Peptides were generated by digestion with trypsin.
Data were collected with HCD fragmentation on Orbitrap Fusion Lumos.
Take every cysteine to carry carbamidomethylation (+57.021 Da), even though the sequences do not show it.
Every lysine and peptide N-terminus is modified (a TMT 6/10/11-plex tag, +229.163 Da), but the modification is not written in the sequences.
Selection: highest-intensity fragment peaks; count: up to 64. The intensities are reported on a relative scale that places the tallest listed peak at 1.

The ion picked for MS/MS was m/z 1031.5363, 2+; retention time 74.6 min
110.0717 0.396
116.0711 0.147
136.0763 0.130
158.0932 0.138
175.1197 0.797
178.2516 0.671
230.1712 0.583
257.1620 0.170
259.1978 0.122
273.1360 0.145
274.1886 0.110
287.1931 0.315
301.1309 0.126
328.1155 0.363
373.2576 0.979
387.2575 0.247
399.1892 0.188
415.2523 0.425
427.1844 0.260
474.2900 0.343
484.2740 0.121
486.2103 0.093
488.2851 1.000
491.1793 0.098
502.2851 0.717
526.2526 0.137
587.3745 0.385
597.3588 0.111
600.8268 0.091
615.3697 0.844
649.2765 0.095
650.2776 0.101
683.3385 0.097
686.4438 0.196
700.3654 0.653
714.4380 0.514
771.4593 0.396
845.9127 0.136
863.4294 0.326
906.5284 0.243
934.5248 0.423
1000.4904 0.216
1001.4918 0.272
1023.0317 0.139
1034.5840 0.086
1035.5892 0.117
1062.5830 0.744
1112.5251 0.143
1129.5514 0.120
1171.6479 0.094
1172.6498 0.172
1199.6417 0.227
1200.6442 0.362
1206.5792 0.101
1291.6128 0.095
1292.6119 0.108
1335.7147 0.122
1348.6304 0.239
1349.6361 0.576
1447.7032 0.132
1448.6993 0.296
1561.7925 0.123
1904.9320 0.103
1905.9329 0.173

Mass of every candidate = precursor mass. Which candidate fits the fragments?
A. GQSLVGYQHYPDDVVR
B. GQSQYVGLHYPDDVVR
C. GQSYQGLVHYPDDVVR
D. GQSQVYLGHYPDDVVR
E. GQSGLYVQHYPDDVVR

Which one? A, GQSLVGYQHYPDDVVR.

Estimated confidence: confident, 99%
Assigned peaks: 110.07: immonium H; 136.08: immonium Y; 158.09: y1-NH3; 175.12: y1; 230.17: intact tag; 257.16: y2-NH3; 259.20: a1; 273.14: int HY-CO; 274.19: y2; 287.19: b1; 301.13: int HY; 328.12: int PDD; 373.26: y3; 387.26: a2; 415.25: b2; 427.18: int PDDV; 474.29: a3; 484.27: b3-H2O; 486.21: int GYQH; 488.29: y4; 491.18: int YPDD; 502.29: b3; 526.25: int PDDVV; 587.37: a4; 597.36: b4-H2O; 615.37: b4; 683.34: y6-NH3; 686.44: a5; 700.37: y6; 714.44: b5; 771.46: b6; 863.43: y7; 906.53: a7; 934.52: b7; 1000.49: y8; 1001.49: y8 M+1; 1023.03: p-NH3 2+; 1034.58: a8; 1062.58: b8; 1171.65: a9; 1199.64: b9; 1291.61: y10; 1292.61: y10 M+1; 1348.63: y11; 1447.70: y12